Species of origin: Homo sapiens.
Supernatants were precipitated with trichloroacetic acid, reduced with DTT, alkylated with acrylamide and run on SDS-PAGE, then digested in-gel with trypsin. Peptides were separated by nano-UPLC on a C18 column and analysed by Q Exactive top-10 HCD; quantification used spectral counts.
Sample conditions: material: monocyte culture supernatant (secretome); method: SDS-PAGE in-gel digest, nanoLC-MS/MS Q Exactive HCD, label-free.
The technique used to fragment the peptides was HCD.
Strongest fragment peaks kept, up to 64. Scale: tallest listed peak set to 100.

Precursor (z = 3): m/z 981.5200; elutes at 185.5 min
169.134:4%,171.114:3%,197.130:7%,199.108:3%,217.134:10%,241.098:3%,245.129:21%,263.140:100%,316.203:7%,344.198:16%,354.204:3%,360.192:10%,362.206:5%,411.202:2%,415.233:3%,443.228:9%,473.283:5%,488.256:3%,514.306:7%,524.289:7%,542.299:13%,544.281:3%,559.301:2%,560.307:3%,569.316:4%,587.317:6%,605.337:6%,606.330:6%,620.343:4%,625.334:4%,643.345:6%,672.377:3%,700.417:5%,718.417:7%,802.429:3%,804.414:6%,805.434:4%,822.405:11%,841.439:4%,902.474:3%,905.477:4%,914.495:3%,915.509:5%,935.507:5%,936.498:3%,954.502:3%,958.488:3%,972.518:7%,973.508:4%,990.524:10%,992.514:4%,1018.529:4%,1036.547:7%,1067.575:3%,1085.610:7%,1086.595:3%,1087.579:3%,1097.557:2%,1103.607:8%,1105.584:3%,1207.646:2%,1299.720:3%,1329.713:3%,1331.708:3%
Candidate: LAATTFISQGIPVYLFSDITPTPFVPF
ID confidence: high
Also possible: none found
Monoisotopic mass: 2941.5517 Da; Error: -4.6 ppm; Matched intensity: 65%; Observed mass: 2941.538 Da
Peak labels: 263.140 y2 | 362.206 y3 | 606.330 y5 | 804.414 y7 | 905.477 y8 | 605.337 b6 | 718.417 b7 | 805.434 b8 | 990.524 b10 | 1103.607 b11 | 1299.720 b13 | 245.129 y2-H2O | 344.198 y3-H2O | 587.317 b6-H2O | 915.509 b9-H2O | 972.518 b10-H2O | 973.508 b10-NH3 | 1085.610 b11-H2O | 1086.595 b11-NH3 | 169.134 int. PV-CO | 171.114 int. GI | 197.130 int. PV | 199.108 int. TP | 360.192 int. PVY | 443.228 int. PTPF | 542.299 int. PTPFV | 620.343 int. PVYLF